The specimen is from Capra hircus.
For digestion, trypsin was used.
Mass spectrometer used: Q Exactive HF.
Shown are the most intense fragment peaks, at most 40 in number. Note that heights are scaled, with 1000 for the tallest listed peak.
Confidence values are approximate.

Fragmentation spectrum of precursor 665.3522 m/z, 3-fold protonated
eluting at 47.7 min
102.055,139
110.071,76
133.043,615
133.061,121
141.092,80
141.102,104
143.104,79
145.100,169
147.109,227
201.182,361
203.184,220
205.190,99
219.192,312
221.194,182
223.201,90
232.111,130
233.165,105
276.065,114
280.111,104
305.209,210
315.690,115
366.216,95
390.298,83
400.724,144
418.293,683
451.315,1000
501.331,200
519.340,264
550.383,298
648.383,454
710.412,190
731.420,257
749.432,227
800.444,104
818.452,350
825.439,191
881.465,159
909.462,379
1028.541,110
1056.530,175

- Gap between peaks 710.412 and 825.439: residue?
  Spacing 115.027 -> aspartate (D), residue mass 115.027.

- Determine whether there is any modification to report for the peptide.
  Yes, record an iTRAQ 8-plex tag on the N-terminus, carbamidomethylation on C5, carbamidomethylation on C9 and an iTRAQ 8-plex tag on K11.

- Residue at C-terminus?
  Lysine, i.e. K.

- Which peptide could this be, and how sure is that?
  1. [+304.2054]-LTETC[+57.0215]FLDC[+57.0215]VK[+304.2054] (confidence 99%)

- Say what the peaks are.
  102.055	imm(E)
133.043	imm(C(cam))
276.065	internal DC[+57.0215]
305.209	intact tag
390.298	a1
418.293	b1
451.315	y1
501.331	b2-H2O
519.340	b2
550.383	y2
648.383	b3
710.412	y3
731.420	b4-H2O
749.432	b4
825.439	y4
881.465	a5
909.462	b5
1056.530	b6